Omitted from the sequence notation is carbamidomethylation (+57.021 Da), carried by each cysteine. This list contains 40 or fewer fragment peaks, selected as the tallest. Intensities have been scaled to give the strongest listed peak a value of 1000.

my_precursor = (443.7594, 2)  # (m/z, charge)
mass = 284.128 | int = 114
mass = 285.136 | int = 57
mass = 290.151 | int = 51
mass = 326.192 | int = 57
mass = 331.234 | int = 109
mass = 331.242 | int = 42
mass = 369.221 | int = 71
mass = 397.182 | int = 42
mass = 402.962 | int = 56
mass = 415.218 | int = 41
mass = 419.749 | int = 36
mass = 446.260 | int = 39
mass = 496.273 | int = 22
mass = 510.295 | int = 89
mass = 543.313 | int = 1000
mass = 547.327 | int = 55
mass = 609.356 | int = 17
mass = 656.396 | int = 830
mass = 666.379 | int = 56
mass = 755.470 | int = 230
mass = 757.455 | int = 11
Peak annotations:
mz,ion
331.234,y3
446.260,y4
543.313,y5
656.396,y6
755.470,y7
326.192,b3-H2O
Shortlist:
#1 MVIPDALK (prob. 0.99)
Calculated monoisotopic mass: 885.4994 Da
Mass error: +5.5 ppm
Backbone bonds with an ion: 5 of 7
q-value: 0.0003
Precursor neutral mass: 885.504 Da

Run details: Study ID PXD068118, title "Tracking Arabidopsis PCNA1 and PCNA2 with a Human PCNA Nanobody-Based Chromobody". Derived from Arabidopsis thaliana. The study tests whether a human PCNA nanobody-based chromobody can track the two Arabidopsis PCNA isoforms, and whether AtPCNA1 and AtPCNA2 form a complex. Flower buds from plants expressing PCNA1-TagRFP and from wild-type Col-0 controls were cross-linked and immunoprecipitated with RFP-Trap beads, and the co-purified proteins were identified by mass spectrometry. Sample conditions: material: flower buds; treatment: pull-down with RFP-Trap; extract: formaldehyde cross-linked RFP-Trap immunoprecipitate. The digesting enzyme was trypsin. The spectra were recorded on timsTOF Pro 2.